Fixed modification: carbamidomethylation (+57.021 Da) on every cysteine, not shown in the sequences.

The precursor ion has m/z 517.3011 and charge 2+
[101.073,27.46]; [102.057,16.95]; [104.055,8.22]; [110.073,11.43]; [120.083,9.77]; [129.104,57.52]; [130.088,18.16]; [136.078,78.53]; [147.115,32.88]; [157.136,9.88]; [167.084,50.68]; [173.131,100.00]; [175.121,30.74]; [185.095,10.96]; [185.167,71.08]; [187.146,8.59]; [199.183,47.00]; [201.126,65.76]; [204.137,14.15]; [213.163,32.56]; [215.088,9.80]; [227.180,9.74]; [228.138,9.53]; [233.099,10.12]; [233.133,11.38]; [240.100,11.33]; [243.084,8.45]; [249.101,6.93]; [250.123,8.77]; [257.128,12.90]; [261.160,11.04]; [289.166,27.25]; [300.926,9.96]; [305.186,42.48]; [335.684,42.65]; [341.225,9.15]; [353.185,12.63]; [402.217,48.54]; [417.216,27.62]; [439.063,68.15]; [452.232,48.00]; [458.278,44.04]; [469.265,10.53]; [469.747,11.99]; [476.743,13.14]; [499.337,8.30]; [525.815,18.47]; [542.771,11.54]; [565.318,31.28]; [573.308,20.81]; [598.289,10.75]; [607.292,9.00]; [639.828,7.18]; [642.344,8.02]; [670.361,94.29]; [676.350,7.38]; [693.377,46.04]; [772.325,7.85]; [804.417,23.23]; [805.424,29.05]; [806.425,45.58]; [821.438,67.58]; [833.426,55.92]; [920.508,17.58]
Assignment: IVQQIYGGR (99%)
Elemental formula: C46H76N14O13; Theoretical neutral mass: 1032.5716 Da; Mass error: +15.5 ppm; Cleavages seen: 7 of 8; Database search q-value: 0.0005; Source protein: Formate--tetrahydrofolate ligase (fhs, A0A7Z8CX79); Location: 453-461; Organism: Carnobacterium divergens; Neutral mass: 1032.588 Da
Labelled peaks: 175.121 -> y1; 289.166 -> y3; 452.232 -> y4; 565.318 -> y5; 693.377 -> y6; 821.438 -> y7; 920.508 -> y8; 213.163 -> b2; 341.225 -> b3; 676.350 -> y6-NH3; 804.417 -> y7-NH3; 185.167 -> a2; 101.073 -> immonium Q; 136.078 -> immonium Y
Probable second peptide in the scan: TVYPDSPVR, 2+, precursor 517.28. Ions: 201.126 -> b2; 458.278 -> y4; 573.308 -> y5; 670.361 -> y6; 833.426 -> y7

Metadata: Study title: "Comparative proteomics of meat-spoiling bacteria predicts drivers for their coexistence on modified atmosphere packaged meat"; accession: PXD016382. Experimental condition: material: bacterial cells; medium: meat simulation medium; time: exponential growth phase. Cleaved with trypsin. Tandem mass spectra were obtained on Q Exactive HF-X by means of HCD fragmentation.